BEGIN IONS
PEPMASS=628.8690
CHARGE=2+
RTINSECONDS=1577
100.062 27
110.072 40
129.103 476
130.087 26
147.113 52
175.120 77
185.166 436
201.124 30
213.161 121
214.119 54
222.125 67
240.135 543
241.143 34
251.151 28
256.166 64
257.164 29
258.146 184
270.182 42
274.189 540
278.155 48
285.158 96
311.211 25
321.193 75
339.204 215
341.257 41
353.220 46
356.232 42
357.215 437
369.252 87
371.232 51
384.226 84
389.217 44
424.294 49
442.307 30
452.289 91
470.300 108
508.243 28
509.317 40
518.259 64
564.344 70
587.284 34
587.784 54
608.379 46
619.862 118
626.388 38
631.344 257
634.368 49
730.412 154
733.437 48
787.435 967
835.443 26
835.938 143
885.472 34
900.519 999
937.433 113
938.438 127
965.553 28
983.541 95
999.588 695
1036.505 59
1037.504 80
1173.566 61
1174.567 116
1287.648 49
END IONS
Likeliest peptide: EKVLGVLEDVR [99%]
Modifications: none | Chemical formula: C55H97N15O18 | Intensity explained: 66% | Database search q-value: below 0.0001 | Neutral mass: 1255.723 Da | Stretches of unproven order: none
Peak identities: 175.120 is y(1) | 274.189 is y(2) | 389.217 is y(3) | 518.259 is y(4) | 631.344 is y(5) | 730.412 is y(6) | 787.435 is y(7) | 900.519 is y(8) | 999.588 is y(9) | 564.344 is y(10)++ | 258.146 is b(2) | 357.215 is b(3) | 470.300 is b(4) | 626.388 is b(6) | 983.541 is b(9) | 257.164 is y(2)-NH3 | 240.135 is b(2)-H2O | 339.204 is b(3)-H2O | 452.289 is b(4)-H2O | 608.379 is b(6)-H2O | 442.307 is a(4) | 619.862 is parent-H2O++ | 341.257 is int(KVL) | 369.252 is int(VLGV)
Further peaks fit a co-eluting peptide: LVGGVAVIHVGAATETEMK (3+, m/z 628.01): 147.113 is y(1) | 213.161 is b(2) | 270.182 is b(3) | 278.155 is y(2) | 508.243 is y(4) | 937.433 is y(9) | 1036.505 is y(10) | 1173.566 is y(11)

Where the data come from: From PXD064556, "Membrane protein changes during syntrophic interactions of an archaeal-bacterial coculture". Species listed for the study: Nitratidesulfovibrio vulgaris str. Hildenborough and Methanococcus maripaludis S2. The sample: material: whole cells; medium: CCMA medium, anaerobic, 37 °C; time: stationary phase. Enzymatic digestion was performed using trypsin. The fragmentation method was HCD, and the measurements were made on Orbitrap Exploris 480.